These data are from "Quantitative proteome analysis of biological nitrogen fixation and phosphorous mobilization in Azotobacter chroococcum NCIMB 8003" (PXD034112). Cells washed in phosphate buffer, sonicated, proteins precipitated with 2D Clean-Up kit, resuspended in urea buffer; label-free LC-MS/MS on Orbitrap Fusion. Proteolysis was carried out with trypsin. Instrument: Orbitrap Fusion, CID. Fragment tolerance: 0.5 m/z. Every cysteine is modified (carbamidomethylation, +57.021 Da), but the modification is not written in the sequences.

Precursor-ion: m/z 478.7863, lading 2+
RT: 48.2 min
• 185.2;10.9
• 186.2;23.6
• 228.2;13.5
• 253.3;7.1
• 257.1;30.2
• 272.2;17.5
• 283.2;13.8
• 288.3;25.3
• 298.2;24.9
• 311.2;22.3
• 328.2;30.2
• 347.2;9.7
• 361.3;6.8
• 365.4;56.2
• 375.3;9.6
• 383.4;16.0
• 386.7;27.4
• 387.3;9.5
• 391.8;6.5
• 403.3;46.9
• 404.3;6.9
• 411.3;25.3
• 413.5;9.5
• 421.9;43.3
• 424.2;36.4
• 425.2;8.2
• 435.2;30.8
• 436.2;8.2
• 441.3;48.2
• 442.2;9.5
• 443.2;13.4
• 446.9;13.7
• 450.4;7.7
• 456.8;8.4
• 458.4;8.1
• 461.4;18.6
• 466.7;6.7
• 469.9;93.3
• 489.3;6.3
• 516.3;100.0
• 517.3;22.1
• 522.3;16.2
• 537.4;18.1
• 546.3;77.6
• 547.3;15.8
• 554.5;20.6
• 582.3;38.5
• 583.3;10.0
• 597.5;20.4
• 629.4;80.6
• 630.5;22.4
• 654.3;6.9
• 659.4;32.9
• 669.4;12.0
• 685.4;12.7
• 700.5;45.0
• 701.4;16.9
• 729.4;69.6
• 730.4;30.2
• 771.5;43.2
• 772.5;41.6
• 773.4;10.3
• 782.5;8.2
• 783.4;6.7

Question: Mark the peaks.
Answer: y2 +LR (288.3), y3 +D (403.3), y4 +I (516.3), y5 +L (629.4), y6 +A (700.5), y7 +A (771.5), b2 +AN (186.2), b3 +A (257.1), b4 +A (328.2), b5 +L (441.3), b6 +I (554.5), b7 +D (669.4), b8 +L (782.5), b4-NH3 (311.2), b6-NH3 (537.4), prec-H2O++ (469.9), y3 M+1 (404.3), b5 M+1 (442.2), y4 M+1 (517.3), y5 M+1 (630.5), y6 M+1 (701.4)

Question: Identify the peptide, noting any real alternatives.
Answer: ANAALIDLR (confidence 99%)

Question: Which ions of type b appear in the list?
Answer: b2, b3, b4, b5, b6, b7 and b8.

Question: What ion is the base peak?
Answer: The peak at m/z 516.3 comes from y4, that is, the last 4 residues (IDLR), charge 1+.